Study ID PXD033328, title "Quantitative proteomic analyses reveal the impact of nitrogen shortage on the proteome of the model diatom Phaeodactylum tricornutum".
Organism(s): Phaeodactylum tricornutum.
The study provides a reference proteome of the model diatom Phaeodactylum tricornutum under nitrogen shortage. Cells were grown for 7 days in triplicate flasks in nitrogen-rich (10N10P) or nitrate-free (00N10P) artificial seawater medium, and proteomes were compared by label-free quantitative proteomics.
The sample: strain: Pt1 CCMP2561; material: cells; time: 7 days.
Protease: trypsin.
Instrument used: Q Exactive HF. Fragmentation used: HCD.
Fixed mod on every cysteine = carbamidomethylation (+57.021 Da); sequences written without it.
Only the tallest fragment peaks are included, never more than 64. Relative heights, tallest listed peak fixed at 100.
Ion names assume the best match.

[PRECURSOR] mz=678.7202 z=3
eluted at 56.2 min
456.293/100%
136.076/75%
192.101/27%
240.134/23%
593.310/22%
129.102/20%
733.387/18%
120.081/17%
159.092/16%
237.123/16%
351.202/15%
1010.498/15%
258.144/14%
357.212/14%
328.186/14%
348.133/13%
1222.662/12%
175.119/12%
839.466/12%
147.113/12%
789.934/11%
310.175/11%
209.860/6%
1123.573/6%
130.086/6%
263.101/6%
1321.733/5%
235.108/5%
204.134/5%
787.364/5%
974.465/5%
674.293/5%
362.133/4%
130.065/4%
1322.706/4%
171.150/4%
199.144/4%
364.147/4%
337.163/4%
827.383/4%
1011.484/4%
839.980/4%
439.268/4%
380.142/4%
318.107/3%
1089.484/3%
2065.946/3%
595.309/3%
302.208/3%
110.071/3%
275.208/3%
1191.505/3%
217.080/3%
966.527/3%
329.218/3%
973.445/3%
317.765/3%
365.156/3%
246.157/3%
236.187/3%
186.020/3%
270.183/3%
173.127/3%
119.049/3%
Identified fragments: y1 175.119, b3-H2O 240.134, b3 258.144, int. VIG 270.183, a4 329.218, b4 357.212, y4-NH3 439.268, y4 456.293, y14^2+ 733.387, b16^2+ 789.934, y16^2+ 839.466, y9 966.527
Best hit: ASVVVIGATNRPNAIDPALR [90%]
Mods: none | Chemical formula: C88H152N28O27 | Intensity explained: 33% | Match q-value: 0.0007 | Protein: Cell division cycle protein 48 (hCdc48, B5Y3R0) | Neutral mass: 2033.139 Da | Residues the ladder does not order: A1-V3, V5-I6, G7-R11, P12-D16, P17-L19